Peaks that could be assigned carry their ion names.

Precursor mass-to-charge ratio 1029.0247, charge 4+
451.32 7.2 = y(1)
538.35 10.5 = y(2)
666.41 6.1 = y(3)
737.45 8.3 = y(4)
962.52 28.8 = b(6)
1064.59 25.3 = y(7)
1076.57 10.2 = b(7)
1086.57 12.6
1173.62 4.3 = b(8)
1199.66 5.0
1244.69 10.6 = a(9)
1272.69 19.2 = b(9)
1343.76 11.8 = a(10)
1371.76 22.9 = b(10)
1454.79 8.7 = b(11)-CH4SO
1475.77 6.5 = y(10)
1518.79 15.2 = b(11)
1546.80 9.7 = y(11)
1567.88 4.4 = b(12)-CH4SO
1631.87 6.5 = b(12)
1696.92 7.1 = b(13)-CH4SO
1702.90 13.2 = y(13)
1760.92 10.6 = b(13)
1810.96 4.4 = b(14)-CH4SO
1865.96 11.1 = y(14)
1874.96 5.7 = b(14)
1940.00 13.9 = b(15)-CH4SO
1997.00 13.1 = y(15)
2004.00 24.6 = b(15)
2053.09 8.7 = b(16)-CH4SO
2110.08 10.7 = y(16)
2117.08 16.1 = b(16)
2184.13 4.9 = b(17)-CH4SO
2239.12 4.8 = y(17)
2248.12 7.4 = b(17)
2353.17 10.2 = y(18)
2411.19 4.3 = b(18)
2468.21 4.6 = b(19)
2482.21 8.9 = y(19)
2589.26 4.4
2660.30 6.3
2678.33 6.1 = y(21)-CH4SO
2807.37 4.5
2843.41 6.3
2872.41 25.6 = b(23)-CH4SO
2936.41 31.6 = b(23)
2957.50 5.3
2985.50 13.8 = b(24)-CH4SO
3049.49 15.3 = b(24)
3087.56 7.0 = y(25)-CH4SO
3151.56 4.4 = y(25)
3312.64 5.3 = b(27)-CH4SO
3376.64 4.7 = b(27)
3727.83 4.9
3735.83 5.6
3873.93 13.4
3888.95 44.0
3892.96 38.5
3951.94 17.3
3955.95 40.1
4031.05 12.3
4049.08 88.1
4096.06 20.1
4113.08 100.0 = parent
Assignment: [+304.2071]-SAIRDDNPVVM[+15.9949]LENELMYGVAFELPTEAQSK[+304.2071] and a sodium ion in place of a proton (+21.982 Da), position not fixed by the fragments
Match confidence: 90%
Close rivals: none
Neutral mass: 4112.070 Da

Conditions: This sample is of Rattus norvegicus origin. Experimental condition: material: hippocampus; time: aged (70 weeks old at start); tmt mix: ethanol gavage and water gavage rats; fraction: 22. Cleaved with trypsin. MS used: Q Exactive HF.